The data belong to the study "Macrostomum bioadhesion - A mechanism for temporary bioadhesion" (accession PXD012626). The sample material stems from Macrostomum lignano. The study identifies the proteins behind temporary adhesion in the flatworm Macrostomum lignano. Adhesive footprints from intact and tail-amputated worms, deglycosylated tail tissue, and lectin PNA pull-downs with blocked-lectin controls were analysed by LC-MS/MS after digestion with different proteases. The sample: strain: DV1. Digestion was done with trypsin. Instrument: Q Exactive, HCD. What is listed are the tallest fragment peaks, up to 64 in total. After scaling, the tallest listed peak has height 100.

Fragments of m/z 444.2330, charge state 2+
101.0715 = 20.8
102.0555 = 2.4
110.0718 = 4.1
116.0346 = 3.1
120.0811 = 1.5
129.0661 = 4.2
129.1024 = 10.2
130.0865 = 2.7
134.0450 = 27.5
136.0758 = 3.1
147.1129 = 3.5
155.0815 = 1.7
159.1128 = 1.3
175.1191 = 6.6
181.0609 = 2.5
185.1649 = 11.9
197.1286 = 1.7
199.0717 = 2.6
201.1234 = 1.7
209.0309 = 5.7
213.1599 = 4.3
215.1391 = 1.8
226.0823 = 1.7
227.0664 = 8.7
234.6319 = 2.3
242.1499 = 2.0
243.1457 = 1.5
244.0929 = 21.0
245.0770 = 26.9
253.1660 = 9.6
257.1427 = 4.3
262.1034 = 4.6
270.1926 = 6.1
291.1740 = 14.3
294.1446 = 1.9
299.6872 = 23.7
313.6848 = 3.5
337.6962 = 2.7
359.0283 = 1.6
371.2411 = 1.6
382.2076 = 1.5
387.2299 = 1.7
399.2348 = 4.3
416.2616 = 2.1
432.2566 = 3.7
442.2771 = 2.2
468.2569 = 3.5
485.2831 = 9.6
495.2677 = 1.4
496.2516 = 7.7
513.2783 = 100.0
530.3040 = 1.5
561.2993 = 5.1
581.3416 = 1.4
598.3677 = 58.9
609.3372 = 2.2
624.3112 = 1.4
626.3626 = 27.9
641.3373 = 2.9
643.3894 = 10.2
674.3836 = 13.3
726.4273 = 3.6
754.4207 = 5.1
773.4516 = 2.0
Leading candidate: LRENIQD
P(correct): 0.98
Chemical formula: C36H62N12O14
Matched intensity: 66%
Order not fixed by the main ion series: L1-R2
Peak annotations: y1 +D 134.0450 | y2 +Q 262.1034 | b2 +LR 270.1926 | b3 +E 399.2348 | b4 +N 513.2783 | b4 2+ 257.1427 | b5 +I 626.3626 | b5 2+ 313.6848 | b6 +Q 754.4207 | y1-H2O 116.0346 | y2-H2O 244.0929 | y2-NH3 245.0770 | b2-NH3 253.1660 | b3-NH3 382.2076 | b4-H2O 495.2677 | b4-NH3 496.2516 | b5-NH3 609.3372 | a3 371.2411 | a4 485.2831 | a5 598.3677 | a6 726.4273 | internal IQ 242.1499 | imm. Q 101.0715 | imm. E 102.0555